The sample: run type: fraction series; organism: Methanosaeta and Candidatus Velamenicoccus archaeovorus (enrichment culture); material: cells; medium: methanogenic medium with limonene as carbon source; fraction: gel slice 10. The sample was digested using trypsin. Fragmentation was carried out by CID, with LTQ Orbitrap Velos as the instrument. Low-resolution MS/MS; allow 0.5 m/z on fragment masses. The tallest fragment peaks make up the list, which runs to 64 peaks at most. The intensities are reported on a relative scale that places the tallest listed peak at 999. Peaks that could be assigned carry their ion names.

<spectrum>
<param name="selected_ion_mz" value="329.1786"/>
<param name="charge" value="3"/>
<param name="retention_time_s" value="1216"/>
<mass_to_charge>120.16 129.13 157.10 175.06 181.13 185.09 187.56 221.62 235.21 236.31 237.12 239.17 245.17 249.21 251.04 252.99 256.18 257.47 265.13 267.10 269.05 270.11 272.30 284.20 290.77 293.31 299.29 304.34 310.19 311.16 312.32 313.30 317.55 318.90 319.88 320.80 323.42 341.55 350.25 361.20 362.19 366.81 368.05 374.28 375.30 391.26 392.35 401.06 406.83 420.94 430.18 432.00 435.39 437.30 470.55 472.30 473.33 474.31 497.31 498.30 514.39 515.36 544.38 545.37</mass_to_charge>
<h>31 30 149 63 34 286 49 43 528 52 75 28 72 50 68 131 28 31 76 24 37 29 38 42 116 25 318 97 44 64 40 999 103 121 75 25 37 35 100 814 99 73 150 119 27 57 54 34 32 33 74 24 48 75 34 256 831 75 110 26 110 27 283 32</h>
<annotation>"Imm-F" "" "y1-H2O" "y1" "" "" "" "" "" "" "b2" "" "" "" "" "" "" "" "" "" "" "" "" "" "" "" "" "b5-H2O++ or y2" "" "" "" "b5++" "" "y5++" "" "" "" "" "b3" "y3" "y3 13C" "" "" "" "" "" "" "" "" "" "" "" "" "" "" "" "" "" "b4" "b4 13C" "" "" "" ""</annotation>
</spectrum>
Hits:
1) VHIFQGER, 0.99
Theoretical neutral mass: 984.5141 Da
Precursor error: -0.1 ppm
Share of listed intensity explained: 35%
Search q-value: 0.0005
Residues the ladder does not order: V1-H2, G6-E7